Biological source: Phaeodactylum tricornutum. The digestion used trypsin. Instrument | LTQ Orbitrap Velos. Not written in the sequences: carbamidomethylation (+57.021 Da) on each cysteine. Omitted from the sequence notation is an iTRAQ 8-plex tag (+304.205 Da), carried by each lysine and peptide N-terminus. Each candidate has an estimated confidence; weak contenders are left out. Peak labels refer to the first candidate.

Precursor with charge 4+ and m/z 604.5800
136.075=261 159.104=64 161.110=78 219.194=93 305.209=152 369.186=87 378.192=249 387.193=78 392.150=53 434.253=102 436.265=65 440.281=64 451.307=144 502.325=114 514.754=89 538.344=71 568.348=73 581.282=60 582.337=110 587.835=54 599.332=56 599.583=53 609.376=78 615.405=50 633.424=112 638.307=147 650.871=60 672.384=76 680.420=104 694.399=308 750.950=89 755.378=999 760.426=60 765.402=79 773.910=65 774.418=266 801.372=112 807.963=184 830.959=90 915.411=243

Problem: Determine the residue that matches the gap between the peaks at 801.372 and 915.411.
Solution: The residue mass of asparagine (N) is 114.043, which matches the gap of 114.039.

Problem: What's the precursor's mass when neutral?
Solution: 2414.291 Da. Working: subtract the proton mass 1.00728 from the m/z, then multiply by 4.

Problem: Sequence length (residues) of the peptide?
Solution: Its length is 17 residues.

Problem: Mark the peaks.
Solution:
755.378	y8
378.192	y8++
694.399	y11++ +SKI
807.963	y13++ +NI
434.253	b1 +E
638.307	b3 +M[Oxidation]G
801.372	b4 +Y
915.411	b5 +N
774.418	b8++ +ISK
830.959	b9++ +I
369.186	y8-H2O++
633.424	ISK internal
136.075	imm(Y)
305.209	whole tag

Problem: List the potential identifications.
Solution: EM[Oxidation]GYNISKIPGTGPNGR (very high, 99%)